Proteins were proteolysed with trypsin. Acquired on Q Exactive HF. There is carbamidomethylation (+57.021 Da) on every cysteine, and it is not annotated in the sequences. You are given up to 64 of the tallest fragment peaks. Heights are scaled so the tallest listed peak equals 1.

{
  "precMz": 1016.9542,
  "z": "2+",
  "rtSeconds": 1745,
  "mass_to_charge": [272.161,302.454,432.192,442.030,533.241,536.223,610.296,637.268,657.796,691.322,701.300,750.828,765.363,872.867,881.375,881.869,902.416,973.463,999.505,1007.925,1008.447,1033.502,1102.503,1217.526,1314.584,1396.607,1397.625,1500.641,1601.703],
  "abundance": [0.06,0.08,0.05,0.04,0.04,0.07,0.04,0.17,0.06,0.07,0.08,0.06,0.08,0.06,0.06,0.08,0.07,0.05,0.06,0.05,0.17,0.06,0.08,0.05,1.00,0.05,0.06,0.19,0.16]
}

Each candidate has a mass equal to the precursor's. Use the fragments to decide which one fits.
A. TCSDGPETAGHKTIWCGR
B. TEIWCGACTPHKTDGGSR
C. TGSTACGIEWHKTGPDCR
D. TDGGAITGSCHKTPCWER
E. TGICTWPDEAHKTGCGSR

TGICTWPDEAHKTGCGSR, labeled E.

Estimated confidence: confident
Marked peaks: {"1314.584": "y12", "1500.641": "y13", "637.268": "y6", "1008.447": "parent-NH3^2+", "1601.703": "y14", "701.300": "b6-H2O", "1102.503": "y10", "765.363": "y7", "902.416": "y8", "536.223": "y5", "657.796": "y12^2+", "272.161": "b3", "881.375": "y15^2+", "750.828": "y13^2+", "872.867": "y15-NH3^2+", "1396.607": "b12", "1217.526": "y11", "973.463": "y9", "432.192": "b4", "533.241": "b5"}